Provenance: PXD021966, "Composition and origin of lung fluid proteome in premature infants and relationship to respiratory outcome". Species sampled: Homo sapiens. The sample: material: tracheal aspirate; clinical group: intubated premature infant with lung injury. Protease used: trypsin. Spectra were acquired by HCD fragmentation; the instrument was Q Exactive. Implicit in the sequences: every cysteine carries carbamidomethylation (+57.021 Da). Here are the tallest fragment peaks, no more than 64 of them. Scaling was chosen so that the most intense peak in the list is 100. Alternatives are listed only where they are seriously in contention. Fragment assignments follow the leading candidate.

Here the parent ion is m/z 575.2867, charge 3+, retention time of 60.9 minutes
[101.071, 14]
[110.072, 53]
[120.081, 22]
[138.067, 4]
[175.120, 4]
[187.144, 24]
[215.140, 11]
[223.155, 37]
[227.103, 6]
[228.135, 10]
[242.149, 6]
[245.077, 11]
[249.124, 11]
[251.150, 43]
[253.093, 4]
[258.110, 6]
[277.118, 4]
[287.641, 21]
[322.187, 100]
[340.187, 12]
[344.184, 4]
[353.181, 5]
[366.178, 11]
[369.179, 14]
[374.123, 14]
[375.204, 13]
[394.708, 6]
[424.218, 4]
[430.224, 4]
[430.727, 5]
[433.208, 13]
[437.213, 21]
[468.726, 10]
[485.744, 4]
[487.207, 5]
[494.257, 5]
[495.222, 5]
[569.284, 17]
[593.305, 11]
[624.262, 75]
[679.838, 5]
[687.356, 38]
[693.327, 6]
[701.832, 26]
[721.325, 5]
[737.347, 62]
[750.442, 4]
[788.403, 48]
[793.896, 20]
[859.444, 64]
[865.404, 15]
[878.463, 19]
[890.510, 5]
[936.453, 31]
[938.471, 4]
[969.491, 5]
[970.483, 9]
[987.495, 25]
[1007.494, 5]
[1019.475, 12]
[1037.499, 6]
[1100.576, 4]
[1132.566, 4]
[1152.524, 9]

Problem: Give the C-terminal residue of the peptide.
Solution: It is arginine (R).

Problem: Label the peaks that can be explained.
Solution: 175.120 (y1) | 322.187 (y2) | 437.213 (y3) | 287.641 (y4²⁺) | 687.356 (y5) | 344.184 (y5²⁺) | 788.403 (y6) | 394.708 (y6²⁺) | 859.444 (y7) | 430.224 (y7²⁺) | 987.495 (y8) | 494.257 (y8²⁺) | 1100.576 (y9) | 679.838 (y11²⁺) | 793.896 (y13²⁺) | 251.150 (b2) | 366.178 (b3) | 495.222 (b4) | 624.262 (b5) | 737.347 (b6) | 369.179 (b6²⁺) | 865.404 (b7) | 433.208 (b7²⁺) | 936.453 (b8) | 468.726 (b8²⁺) | 1037.499 (b9) | 701.832 (b12²⁺) | 969.491 (y8-H2O) | 970.483 (y8-NH3) | 485.744 (y8-NH3²⁺) | 1019.475 (b9-H2O) | 1132.566 (b10-H2O) | 693.327 (b12-NH3²⁺) | 223.155 (a2) | 569.284 (p-H2O³⁺) | 187.144 (internal TL-CO) | 215.140 (internal TL) | 242.149 (internal LQ) | 245.077 (internal DE) | 253.093 (internal HD) | 374.123 (internal DEE) | 487.207 (internal LDEE) | 101.071 (Imm-Q) | 110.072 (Imm-H) | 120.081 (Imm-F) | 430.727 (y7²⁺+i)

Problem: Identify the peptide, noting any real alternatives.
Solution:
* HLDEELQATLHDFR | very strong